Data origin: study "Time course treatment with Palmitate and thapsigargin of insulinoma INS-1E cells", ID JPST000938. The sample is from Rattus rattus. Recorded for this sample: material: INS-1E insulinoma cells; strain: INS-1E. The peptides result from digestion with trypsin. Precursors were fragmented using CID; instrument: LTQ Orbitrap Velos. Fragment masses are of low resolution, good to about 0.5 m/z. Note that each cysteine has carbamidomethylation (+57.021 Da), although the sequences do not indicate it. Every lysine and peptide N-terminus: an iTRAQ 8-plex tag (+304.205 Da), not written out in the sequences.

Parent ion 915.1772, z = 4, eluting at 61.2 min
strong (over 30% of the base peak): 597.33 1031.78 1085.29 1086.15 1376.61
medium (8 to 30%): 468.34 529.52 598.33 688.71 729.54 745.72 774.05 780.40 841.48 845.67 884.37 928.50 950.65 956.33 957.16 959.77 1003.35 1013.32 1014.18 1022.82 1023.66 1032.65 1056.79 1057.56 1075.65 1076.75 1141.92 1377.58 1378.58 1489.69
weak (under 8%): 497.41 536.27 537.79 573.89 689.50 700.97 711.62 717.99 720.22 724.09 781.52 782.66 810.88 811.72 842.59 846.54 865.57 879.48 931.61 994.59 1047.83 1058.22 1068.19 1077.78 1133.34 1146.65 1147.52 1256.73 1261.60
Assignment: no peptide assigned
Precursor neutral mass: 3656.680 Da